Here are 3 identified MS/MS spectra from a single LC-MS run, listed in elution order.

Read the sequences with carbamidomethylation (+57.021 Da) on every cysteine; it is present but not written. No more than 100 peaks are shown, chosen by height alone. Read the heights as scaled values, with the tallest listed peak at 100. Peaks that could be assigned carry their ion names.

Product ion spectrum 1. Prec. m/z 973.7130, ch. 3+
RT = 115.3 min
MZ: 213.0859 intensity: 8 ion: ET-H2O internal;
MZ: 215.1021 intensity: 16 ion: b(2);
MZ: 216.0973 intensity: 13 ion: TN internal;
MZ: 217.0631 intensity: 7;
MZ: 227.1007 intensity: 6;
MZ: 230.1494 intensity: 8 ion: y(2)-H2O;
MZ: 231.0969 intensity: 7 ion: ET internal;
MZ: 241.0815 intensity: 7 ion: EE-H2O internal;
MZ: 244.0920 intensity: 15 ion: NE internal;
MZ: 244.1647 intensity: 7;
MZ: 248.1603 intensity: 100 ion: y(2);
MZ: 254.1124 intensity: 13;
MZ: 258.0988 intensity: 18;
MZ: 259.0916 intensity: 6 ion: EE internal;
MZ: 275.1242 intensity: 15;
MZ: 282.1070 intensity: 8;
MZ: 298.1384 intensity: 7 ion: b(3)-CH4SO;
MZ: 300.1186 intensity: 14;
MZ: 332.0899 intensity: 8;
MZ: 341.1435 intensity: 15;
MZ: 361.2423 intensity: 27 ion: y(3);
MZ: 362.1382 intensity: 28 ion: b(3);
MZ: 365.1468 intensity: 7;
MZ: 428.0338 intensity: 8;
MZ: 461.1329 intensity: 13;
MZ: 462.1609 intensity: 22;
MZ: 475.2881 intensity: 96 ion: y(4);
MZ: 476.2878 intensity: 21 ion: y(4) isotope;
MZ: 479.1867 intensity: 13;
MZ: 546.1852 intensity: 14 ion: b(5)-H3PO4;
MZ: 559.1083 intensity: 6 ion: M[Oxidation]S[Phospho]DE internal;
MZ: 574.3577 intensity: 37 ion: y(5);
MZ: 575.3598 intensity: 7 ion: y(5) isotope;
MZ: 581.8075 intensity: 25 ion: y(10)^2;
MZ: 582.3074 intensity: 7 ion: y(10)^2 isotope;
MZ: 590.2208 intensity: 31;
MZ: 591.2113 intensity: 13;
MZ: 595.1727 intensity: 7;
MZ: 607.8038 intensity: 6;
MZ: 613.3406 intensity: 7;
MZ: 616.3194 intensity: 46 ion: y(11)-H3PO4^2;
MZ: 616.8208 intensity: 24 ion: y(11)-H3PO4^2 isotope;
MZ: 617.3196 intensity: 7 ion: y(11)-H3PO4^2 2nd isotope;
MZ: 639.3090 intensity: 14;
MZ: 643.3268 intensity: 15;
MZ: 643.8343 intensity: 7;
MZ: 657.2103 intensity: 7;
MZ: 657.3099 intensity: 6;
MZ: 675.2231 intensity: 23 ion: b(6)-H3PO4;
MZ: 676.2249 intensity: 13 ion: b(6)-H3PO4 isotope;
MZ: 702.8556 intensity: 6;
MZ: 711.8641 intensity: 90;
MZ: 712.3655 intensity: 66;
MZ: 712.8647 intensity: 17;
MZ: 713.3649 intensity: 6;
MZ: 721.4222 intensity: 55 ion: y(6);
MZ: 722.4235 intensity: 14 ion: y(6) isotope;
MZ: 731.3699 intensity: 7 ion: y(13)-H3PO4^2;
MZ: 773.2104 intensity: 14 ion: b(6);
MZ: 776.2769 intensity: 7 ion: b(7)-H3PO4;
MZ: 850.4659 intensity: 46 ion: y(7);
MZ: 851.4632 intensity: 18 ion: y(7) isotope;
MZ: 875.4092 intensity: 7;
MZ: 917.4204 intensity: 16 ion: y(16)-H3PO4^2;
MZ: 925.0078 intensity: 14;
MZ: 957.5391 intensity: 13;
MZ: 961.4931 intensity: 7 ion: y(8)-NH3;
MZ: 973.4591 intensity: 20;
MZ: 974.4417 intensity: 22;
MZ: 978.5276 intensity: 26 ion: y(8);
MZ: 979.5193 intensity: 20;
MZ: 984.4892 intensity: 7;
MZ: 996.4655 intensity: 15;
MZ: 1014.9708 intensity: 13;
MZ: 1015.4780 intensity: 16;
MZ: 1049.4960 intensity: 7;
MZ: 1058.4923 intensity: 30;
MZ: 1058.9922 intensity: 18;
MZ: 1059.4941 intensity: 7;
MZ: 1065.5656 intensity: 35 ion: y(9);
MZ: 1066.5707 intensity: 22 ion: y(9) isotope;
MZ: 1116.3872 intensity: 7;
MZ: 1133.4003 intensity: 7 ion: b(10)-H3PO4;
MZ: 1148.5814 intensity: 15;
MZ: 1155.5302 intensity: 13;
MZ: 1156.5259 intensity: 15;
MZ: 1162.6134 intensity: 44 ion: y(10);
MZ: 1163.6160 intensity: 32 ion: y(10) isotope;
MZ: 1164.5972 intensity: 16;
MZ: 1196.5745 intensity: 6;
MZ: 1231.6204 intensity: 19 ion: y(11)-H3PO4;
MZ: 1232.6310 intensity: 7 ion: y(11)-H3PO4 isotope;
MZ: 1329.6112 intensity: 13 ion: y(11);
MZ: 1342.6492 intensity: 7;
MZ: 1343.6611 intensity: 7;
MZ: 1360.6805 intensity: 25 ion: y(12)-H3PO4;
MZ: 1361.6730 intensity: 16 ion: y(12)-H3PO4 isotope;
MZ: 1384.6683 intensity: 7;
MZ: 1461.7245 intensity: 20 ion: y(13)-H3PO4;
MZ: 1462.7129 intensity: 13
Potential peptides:
- DVM[Oxidation]S[Phospho]DETNNEETES[Phospho]PSQEFVNITK - 95%

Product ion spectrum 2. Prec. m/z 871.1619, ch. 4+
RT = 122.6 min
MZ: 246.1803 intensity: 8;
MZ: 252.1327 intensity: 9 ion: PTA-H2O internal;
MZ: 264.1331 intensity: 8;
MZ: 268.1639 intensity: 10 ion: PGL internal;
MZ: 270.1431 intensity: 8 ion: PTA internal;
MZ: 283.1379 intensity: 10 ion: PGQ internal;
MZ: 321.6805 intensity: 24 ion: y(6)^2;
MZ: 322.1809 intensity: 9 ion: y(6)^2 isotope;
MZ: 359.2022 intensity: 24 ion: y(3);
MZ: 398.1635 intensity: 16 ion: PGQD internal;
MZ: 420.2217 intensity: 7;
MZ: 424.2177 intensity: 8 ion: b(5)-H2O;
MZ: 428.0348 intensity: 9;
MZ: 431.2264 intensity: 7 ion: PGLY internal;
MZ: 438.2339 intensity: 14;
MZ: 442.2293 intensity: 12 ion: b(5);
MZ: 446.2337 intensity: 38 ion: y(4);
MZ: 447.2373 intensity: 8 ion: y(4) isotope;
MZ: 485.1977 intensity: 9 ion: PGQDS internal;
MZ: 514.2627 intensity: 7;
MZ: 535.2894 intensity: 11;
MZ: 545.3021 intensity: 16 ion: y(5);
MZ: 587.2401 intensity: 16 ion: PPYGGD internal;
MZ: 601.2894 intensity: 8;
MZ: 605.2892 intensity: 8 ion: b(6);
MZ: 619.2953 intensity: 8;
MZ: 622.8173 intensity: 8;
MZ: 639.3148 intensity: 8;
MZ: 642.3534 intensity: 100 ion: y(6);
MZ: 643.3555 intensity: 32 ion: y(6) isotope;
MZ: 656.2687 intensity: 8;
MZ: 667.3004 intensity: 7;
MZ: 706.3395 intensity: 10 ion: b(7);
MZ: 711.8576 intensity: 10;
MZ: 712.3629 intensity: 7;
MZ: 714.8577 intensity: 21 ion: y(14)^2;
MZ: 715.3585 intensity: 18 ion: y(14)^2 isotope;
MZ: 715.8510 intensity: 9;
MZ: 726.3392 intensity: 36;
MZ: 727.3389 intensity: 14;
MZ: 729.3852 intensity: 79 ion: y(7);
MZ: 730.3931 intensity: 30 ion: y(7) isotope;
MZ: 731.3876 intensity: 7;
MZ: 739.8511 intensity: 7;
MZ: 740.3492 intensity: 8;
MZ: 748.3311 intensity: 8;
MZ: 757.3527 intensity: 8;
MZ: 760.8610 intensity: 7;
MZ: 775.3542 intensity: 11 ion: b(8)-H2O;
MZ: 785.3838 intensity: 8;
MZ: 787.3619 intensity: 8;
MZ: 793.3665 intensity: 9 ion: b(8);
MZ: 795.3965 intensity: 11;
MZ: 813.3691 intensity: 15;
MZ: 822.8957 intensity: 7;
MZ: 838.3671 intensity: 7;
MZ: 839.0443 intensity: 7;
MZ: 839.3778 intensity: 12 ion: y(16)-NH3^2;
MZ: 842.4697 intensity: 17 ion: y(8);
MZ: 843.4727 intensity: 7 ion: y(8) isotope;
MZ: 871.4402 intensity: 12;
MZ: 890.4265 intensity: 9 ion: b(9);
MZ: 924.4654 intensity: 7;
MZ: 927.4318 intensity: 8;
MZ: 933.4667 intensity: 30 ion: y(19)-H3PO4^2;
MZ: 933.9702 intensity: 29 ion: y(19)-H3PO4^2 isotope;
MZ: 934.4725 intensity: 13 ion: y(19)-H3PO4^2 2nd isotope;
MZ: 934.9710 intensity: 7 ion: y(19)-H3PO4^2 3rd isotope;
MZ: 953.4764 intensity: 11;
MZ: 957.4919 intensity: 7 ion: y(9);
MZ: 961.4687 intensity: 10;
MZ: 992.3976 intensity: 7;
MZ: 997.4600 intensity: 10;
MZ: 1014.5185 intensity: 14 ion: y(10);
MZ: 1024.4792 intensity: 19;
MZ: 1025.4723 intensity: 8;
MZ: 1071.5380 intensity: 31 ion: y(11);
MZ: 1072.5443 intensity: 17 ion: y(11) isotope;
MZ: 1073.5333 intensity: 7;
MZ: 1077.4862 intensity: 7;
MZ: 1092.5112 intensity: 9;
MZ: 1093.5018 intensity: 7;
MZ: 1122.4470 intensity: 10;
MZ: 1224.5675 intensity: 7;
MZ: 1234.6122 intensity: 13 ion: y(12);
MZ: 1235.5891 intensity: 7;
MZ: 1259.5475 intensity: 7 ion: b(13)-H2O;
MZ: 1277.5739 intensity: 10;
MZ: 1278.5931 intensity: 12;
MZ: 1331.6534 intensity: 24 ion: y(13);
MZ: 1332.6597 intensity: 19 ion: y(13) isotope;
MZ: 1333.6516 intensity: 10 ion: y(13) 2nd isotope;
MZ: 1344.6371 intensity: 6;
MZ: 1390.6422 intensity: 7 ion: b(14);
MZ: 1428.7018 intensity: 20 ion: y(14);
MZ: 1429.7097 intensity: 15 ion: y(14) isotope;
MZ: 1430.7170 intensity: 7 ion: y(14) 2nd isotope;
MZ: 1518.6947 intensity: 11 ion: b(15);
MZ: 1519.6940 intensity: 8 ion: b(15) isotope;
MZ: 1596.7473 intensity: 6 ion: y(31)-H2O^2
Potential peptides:
- SSPGLYTSPGQDSLQPTAVS[Phospho]PPYGGDISPVSPSR - 85%
- SSPGLYTSPGQDSLQPT[Phospho]AVSPPYGGDISPVSPSR - 15%

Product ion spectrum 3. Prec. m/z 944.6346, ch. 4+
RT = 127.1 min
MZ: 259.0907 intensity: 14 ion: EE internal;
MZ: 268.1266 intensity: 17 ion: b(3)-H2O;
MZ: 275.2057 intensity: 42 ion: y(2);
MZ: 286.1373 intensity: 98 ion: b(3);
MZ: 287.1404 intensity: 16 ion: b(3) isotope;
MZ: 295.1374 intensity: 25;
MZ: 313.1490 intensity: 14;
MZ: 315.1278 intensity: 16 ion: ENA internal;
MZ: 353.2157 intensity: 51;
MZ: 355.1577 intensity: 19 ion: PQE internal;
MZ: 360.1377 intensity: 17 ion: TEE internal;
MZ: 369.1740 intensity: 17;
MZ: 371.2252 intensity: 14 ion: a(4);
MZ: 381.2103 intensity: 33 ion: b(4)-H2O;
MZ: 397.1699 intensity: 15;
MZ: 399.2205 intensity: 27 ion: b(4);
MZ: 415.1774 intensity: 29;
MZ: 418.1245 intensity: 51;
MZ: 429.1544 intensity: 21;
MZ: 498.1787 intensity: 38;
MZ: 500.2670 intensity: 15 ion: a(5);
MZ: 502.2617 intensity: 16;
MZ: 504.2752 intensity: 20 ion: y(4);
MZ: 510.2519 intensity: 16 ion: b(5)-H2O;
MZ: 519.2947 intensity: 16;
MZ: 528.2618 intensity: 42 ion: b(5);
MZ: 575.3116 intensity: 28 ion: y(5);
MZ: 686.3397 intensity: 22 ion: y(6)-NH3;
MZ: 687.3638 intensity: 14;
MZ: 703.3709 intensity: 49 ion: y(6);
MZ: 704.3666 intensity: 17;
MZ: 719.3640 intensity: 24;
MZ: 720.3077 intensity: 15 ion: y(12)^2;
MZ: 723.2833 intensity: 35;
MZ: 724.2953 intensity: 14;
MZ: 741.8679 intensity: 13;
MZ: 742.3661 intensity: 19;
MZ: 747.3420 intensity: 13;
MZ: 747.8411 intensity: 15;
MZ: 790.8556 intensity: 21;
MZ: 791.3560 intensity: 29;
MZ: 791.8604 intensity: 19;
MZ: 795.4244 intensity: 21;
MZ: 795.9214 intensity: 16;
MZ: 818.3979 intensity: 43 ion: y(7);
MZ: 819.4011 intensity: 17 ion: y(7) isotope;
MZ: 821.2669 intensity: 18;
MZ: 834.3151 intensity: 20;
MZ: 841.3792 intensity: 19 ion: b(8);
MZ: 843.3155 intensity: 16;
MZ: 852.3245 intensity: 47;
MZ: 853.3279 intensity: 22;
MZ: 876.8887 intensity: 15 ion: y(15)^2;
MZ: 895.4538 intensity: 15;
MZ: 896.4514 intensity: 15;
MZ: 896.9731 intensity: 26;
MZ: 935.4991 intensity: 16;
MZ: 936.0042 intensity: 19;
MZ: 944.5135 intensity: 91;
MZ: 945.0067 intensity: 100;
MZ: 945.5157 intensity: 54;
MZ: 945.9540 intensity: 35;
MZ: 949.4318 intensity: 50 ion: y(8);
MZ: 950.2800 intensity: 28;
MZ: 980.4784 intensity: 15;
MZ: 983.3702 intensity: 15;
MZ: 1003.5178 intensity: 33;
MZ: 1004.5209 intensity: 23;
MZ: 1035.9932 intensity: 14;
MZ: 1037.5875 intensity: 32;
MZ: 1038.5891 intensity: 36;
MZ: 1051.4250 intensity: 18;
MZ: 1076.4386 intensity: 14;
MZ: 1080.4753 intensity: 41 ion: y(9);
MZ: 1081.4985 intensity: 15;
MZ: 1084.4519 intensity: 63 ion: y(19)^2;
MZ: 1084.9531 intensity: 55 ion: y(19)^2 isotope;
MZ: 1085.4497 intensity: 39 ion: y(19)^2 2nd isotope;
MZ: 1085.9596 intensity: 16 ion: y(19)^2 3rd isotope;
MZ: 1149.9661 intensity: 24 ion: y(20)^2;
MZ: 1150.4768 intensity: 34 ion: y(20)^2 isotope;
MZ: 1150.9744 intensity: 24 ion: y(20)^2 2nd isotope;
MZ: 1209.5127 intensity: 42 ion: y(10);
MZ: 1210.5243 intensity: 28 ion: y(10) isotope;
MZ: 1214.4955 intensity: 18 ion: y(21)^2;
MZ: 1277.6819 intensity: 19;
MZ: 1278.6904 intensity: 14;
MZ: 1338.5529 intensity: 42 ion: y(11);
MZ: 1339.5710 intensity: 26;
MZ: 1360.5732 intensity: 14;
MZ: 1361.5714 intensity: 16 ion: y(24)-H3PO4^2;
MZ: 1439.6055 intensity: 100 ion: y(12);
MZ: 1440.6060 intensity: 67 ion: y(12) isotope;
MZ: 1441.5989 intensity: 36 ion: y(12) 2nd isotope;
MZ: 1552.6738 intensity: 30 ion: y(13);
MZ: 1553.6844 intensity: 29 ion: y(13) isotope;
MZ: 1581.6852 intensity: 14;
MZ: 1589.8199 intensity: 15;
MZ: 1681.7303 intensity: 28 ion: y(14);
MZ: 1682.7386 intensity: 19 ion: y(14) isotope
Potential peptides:
- EGVIEPDTDS[Phospho]PQEMGDENAEITEEMMDQANDKK - 85%
- EGVIEPDT[Phospho]DSPQEMGDENAEITEEMMDQANDKK - 15%

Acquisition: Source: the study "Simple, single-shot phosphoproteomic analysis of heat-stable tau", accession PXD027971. Species listed for the study: Macaca mulatta and Rattus norvegicus. Sample conditions: material: dorsolateral prefrontal cortex; time: 28.6 years of age; age group: aged; extract: heat-stable fraction, TiO2 phosphopeptide enrichment. The peptides come from proteins digested with trypsin. Analysis was carried out on Q Exactive.